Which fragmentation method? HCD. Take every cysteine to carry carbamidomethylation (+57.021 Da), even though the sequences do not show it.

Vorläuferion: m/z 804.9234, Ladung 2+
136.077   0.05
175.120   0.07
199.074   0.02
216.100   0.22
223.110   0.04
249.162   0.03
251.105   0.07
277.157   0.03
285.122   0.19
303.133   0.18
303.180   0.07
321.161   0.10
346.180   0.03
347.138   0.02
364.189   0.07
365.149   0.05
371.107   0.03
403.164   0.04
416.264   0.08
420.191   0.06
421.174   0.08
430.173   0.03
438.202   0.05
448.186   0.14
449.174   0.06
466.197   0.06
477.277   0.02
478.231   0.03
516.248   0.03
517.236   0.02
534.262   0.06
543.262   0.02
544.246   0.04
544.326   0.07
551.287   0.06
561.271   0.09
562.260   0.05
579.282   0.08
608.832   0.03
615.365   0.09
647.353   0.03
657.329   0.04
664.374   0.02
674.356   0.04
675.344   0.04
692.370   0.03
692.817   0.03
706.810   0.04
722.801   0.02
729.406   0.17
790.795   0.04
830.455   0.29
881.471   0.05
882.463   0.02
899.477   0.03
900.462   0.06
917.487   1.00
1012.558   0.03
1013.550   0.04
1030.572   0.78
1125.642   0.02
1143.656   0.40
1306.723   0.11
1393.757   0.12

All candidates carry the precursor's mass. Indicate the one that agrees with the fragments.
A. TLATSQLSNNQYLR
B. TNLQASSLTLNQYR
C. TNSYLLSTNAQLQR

C, TNSYLLSTNAQLQR. Ion types: b and y; matched: 1 for A, 3 for B and 17 for C.

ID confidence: 0.99
Explained peaks: 175.120 y(1); 303.180 y(2); 416.264 y(3); 544.326 y(4); 615.365 y(5); 729.406 y(6); 830.455 y(7); 917.487 y(8); 1030.572 y(9); 1143.656 y(10); 1306.723 y(11); 1393.757 y(12); 216.100 b(2); 303.133 b(3); 466.197 b(4); 579.282 b(5); 692.370 b(6); 899.477 y(8)-H2O; 900.462 y(8)-NH3; 1012.558 y(9)-H2O; 1013.550 y(9)-NH3; 1125.642 y(10)-H2O; 199.074 b(2)-NH3; 285.122 b(3)-H2O; 448.186 b(4)-H2O; 449.174 b(4)-NH3; 561.271 b(5)-H2O; 562.260 b(5)-NH3; 674.356 b(6)-H2O; 675.344 b(6)-NH3; 438.202 a(4); 551.287 a(5); 664.374 a(6); 223.110 internal SY-CO; 249.162 internal YL-CO; 251.105 internal SY; 277.157 internal YL; 346.180 internal SYL-H2O; 347.138 internal NSY-H2O; 364.189 internal SYL; 365.149 internal NSY; 477.277 internal SYLL; 478.231 internal NSYL; 136.077 Y immonium